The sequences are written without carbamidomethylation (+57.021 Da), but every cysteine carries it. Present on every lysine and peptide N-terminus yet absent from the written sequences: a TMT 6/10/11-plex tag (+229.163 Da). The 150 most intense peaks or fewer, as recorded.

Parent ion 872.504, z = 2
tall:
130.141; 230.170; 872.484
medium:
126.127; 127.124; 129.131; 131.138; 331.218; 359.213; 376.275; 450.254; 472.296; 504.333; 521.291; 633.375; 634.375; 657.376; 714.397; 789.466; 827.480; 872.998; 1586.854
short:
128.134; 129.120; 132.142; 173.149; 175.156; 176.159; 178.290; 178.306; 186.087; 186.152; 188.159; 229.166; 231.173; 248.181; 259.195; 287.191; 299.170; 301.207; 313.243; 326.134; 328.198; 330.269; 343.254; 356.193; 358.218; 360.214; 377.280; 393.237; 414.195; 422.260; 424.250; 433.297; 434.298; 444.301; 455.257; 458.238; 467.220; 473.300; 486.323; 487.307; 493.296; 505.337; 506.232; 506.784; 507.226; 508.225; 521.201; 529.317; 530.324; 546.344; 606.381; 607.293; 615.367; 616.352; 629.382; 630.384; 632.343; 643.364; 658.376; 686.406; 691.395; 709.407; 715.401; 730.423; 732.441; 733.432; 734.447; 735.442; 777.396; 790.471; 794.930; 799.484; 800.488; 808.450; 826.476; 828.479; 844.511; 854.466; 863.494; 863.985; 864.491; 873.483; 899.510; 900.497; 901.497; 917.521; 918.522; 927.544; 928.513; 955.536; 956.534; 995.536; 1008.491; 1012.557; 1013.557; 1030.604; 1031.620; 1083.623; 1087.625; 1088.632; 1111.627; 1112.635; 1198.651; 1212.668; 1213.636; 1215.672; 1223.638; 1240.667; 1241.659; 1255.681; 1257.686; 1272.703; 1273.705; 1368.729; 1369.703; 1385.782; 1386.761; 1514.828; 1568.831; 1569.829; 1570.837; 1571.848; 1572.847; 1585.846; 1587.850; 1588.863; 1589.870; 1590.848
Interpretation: ELGQGLQGVEQK [confident]
Modified residues: only the fixed ones
Calculated mass: 1742.9932 Da
Share of listed intensity explained: 67%
Stretches of unproven order: none
Annotated peaks:
230.170 tag ion
130.141 reporter
126.127 reporter
127.124 reporter
131.138 reporter
359.213 b1
129.131 reporter
376.275 y1
714.397 b5
504.333 y2
789.466 y5
633.375 y3
450.254 y6-H2O(2+)
331.218 a1
472.296 b2
657.376 b4
827.480 b6
529.317 b3
955.536 b7
1012.557 b8
1087.625 y8
863.985 p-NH3(2+)
917.521 y6
629.382 a4
128.134 reporter
799.484 a6
1272.703 y10
1111.627 b9
444.301 a2
1385.782 y11
1240.667 b10
900.497 y6-NH3
863.494 p-H2O(2+)
231.173 tag ion+i
732.441 y4
1368.729 b11
487.307 y2-NH3
864.491 p-NH3(2+)+i
715.401 b5+i
1030.604 y7
615.367 y3-H2O
927.544 a7
790.471 y5+i
1088.632 y8+i
956.534 b7+i
1013.557 b8+i
299.170 int(LGQ)
828.479 b6+i
1273.705 y10+i
360.214 b1+i
899.510 y6-H2O
1112.635 b9+i
356.193 int(LGQG)
1215.672 y9
486.323 y2-H2O
918.522 y6+i
901.497 y6-NH3+i
377.280 y1+i
1241.659 b10+i
505.337 y2+i
1198.651 y9-NH3
658.376 b4+i
800.488 a6+i
186.087 int(GQ)
132.142 reporter+i
1255.681 y10-NH3
530.324 b3+i
686.406 a5
995.536 b8-NH3
1223.638 b10-NH3
1212.668 a10
616.352 y3-NH3
414.195 int(QGVE)
630.384 a4+i
473.300 b2+i

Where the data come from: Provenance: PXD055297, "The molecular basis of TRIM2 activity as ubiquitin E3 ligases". Organisms in this study: Homo sapiens and Mus musculus. Recorded for this sample: method: TMT isobaric labelling, high pH reversed-phase fractionation, nanoLC-MS/MS DDA; fraction: fraction 10. The peptides result from digestion with trypsin. Fragmentation by HCD.